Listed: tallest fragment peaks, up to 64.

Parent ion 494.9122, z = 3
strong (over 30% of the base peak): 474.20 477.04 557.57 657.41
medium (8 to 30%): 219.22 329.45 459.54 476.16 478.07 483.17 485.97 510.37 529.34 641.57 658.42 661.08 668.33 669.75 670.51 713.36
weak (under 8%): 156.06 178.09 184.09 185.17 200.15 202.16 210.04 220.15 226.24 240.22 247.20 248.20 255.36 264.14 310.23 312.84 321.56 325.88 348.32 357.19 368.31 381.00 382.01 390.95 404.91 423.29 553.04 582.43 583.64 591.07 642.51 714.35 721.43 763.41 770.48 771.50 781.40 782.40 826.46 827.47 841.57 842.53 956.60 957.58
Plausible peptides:
#1 [Carbamidomethyl]-SGTSHDAIFSIYK (80%)
Marked peaks:
b2-18 184.09
b2 202.16
y2 310.23
y5(2+) 329.45
b7(2+) 357.19
y3 423.29
y4 510.37
y10(2+) 591.07
y11(2+) 641.57
y5 657.41
y5 13C 658.42
y12-18(2+) 661.08
y12(2+) 669.75
b7 713.36
b7 13C 714.35
y6 770.48
y6 13C 771.50
b8 826.46
b8 13C 827.47
y7 841.57
y7 13C 842.53
y8 956.60
y8 13C 957.58

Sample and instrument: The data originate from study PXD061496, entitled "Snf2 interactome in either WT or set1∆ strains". Sample source (organism): Saccharomyces cerevisiae. Sample conditions: material: Snf2-GFP affinity purification; extract: GFP nanobody pull-down, in-gel trypsin digest. The proteins had been digested by trypsin. Spectra from Orbitrap Fusion. MS2 resolution: low (0.5 m/z tolerance).